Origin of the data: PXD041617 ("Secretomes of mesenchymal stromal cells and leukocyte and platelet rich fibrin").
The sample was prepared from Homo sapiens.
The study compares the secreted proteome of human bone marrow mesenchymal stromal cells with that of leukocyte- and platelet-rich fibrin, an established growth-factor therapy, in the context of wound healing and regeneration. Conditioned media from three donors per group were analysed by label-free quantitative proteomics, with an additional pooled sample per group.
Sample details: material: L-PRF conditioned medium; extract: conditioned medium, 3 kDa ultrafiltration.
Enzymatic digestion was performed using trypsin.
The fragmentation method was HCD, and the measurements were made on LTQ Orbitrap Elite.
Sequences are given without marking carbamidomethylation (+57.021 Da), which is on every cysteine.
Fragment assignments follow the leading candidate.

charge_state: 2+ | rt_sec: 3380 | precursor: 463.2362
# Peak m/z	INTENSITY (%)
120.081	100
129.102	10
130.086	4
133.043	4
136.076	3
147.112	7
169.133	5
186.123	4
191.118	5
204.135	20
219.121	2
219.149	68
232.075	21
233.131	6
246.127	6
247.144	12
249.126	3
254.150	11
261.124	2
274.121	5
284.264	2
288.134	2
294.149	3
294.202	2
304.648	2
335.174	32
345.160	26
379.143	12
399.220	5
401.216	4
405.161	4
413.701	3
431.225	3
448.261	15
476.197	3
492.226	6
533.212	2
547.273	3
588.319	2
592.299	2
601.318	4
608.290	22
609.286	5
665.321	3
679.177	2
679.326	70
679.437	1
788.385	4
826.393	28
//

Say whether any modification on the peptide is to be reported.
None to report.

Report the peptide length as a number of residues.
Number of residues: 8.

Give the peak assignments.
imm(F) at 120.081, y1-H2O at 129.102, y1-NH3 at 130.086, imm(C(cam)) at 133.043, y1 at 147.112, y2-H2O at 186.123, y2 at 204.135, a2 at 219.149, internal AC at 232.075, internal CL-CO at 246.127, b2 at 247.144, internal CL at 274.121, y5++ at 304.648, y3 at 335.174, internal ACL at 345.160, internal FAC at 379.143, internal CLM at 405.161, y7++ at 413.701, y4 at 448.261, internal ACLM at 476.197, internal FACL at 492.226, y5 at 608.290, y6 at 679.326, y7 at 826.393

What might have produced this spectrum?
* VFACLMGK - 99%

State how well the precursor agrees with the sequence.
That is an error of +1.9 ppm, since the calculated m/z is 463.2353.

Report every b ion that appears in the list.
b2.